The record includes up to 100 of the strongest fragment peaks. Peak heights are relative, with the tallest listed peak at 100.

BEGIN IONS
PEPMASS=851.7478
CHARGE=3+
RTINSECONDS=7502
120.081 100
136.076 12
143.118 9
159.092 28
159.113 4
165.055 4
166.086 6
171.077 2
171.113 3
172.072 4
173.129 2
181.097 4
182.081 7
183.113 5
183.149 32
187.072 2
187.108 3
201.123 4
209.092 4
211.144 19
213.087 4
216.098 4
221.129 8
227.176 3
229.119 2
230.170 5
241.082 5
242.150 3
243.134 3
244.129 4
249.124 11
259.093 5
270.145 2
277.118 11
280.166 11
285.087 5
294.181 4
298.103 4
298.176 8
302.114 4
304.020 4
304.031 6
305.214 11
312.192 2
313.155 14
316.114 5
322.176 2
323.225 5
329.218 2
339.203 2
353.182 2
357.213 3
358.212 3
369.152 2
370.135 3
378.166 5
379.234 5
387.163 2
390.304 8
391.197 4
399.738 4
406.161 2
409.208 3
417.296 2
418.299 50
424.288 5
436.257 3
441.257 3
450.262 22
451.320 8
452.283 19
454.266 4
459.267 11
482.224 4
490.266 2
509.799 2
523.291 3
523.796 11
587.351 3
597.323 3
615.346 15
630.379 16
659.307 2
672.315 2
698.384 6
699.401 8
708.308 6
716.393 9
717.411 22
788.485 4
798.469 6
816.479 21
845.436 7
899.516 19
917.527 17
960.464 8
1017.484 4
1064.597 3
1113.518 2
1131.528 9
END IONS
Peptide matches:
* [+304.2071]-FYTEDGNWDLVGNNTPIFF, 0.99
Modified residues: a TMTpro tag on the N-terminus; Mass error: +1.2 ppm; Explained intensity: 34%; Bond coverage: 10 of 18; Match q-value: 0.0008; Neutral mass: 2552.222 Da; Specificity: one end was not made by the enzyme
Fragment ions:
120.081  imm. F
136.076  imm. Y
159.092  imm. W
166.086  y1
294.181  TPI-H2O internal
305.214  whole tag
312.192  TPI internal
313.155  y2
358.212  PIF internal
387.163  GNNT internal
424.288  a1
452.283  b1
523.291  y4
587.351  a2
615.346  b2
698.384  b3-H2O
716.393  b3
845.436  b4
960.464  b5
1017.484  b6
1113.518  b7-H2O
1131.528  b7

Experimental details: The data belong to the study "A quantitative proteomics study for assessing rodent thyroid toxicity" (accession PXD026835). The sample was sourced from Rattus norvegicus. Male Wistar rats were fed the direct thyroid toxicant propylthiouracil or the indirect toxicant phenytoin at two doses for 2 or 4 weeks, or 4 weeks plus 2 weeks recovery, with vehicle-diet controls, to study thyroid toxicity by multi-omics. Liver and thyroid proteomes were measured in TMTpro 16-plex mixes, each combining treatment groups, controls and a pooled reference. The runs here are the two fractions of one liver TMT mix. Conditions of this sample: strain: Wistar (RjHan:WI), male; material: liver; fraction: 1. Cleavage enzyme: trypsin. Fragmentation by HCD; spectra measured on Q Exactive HF.